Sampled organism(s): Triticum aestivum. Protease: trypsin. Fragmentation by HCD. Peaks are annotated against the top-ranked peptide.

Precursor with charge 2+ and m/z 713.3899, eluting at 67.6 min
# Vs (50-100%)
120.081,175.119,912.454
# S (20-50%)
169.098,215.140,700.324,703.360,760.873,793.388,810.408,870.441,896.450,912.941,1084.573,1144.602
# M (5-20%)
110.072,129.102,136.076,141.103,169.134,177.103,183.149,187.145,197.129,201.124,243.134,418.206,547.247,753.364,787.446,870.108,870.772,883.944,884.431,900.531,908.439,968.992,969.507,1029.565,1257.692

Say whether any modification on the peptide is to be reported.
No.

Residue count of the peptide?
Its length is 12 residues.

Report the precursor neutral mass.
The expression (m/z − 1.00728) × 2 evaluates to 1424.765 Da.

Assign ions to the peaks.
ion	m/z
y1 +R	175.119
y6	787.446
y7 +L	900.531
y8 +E	1029.565
y9 +D	1144.602
y10 +L	1257.692
b2 +AP	169.098
a2	141.103

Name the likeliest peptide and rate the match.
APLDELEALWLR 99%
Apparently also in the isolation window: LEGERDITLGFVDLLRDDFVEQDR (4+, m/z 713.36): b2 243.134, y3 418.206, y4 547.247, b6 700.324, y6 793.388